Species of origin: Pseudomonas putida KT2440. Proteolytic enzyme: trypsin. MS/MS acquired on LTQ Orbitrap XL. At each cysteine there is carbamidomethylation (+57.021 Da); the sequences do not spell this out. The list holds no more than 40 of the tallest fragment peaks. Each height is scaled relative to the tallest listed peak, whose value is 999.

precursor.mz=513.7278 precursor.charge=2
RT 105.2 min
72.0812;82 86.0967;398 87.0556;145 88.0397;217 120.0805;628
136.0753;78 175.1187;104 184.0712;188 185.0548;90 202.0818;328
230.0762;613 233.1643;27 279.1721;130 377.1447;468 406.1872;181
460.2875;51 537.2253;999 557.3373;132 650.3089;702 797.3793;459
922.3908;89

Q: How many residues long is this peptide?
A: It has 8 residues.

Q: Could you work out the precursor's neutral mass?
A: By the relation M = (m/z − 1.00728) × 2, M is 1025.441 Da.

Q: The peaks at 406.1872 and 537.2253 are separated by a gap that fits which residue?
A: Gap: 131.0381 | Match: methionine (M) | Residue mass: 131.0405

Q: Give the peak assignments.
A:
imm. L/I: 86.0967
a1: 87.0556
imm. D: 88.0397
imm. F: 120.0805
y1: 175.1187
a2: 202.0818
b2: 230.0762
b3: 377.1447
y3: 406.1872
y4: 537.2253
y5: 650.3089
y6: 797.3793

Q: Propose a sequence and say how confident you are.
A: NDFIMCAR
Probability: 99%
Next best: -

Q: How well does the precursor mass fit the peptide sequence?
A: Theoretical m/z 513.7284; mass error -1.2 ppm.

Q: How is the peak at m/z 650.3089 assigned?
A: The peak at m/z 650.3089 comes from y5, that is, the last 5 residues (IMCAR), charge 1+.

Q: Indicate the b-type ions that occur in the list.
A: b2 and b3.